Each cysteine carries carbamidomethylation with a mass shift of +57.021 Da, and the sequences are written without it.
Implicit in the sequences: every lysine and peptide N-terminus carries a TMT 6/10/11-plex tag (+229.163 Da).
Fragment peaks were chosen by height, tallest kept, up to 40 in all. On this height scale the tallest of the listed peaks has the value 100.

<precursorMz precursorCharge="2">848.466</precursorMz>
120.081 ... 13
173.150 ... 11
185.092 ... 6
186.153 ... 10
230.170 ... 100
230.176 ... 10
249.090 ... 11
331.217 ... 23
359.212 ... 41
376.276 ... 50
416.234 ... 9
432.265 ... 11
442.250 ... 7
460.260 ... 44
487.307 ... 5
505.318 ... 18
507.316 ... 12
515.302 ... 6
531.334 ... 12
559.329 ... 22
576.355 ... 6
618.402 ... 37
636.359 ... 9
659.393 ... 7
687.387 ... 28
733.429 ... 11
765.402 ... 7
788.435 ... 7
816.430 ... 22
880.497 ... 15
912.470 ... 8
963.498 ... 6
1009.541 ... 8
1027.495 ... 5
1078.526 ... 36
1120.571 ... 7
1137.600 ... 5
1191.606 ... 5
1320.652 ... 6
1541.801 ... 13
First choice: ETVQEFDLEK (prob. 99%)
Modifications: only the fixed ones | Elemental formula: C70[13C]8H124N14[15N]2O25 | Theoretical neutral mass: 1694.9133 Da | Matched intensity: 82% | Backbone bonds with an ion: 9 of 9 | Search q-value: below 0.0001 | Protein match: E3 ubiquitin-protein ligase RNF213 (RNF213, Q63HN8) | Residues: 4946-4955 | Measured neutral mass: 1694.917 Da | Stretches of unproven order: none
Interpreted peaks:
376.276  y1
505.318  y2
618.402  y3
733.429  y4
880.497  y5
1009.541  y6
1137.600  y7
359.212  b1
460.260  b2
559.329  b3
687.387  b4
816.430  b5
963.498  b6
1078.526  b7
1191.606  b8
1320.652  b9
487.307  y2-H2O
1120.571  y7-NH3
442.250  b2-H2O
331.217  a1
432.265  a2
531.334  a3
659.393  a4
788.435  a5
120.081  imm(F)
230.170  intact tag

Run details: The sample analysed here came from Homo sapiens. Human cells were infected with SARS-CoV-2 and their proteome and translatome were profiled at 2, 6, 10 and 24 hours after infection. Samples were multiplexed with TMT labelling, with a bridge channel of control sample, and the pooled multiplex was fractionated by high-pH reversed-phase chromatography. Recorded for this sample: run type: fraction series; material: cells; fraction: 2. Digestion of the proteins employed trypsin. Fragment spectra were generated by HCD and measured on Q Exactive HF.